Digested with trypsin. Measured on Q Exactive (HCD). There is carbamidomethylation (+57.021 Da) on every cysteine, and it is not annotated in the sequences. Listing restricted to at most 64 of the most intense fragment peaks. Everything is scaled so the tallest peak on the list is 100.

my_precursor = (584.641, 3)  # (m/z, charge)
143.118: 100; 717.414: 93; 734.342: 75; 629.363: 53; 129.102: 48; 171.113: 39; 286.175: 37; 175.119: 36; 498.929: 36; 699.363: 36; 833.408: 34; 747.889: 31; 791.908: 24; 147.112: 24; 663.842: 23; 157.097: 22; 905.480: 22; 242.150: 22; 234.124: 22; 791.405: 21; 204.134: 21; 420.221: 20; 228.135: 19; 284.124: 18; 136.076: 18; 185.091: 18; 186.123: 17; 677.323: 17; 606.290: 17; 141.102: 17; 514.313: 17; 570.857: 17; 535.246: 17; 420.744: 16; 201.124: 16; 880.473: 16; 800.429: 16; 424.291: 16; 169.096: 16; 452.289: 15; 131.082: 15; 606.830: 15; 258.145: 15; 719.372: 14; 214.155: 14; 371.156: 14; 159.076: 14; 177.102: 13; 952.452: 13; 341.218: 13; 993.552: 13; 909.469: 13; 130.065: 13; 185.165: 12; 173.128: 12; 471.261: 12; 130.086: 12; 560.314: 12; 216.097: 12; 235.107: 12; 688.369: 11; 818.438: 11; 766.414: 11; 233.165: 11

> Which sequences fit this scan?
GISPADFALNHPAGSLGK
Certainty: 0.99

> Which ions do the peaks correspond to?
ion	m/z
a2	143.118
y7	629.363
y1-H2O	129.102
b2	171.113
y15³⁺	498.929
y14²⁺	699.363
y15²⁺	747.889
y16²⁺ M+1	791.908
y1	147.112
y13²⁺	663.842
y16²⁺	791.405
y2	204.134
internal PAD	284.124
y2-H2O	186.123
y9	880.473
b3	258.145
internal SPAD	371.156
y10	993.552
y1-NH3	130.086
internal AGS	216.097
y8	766.414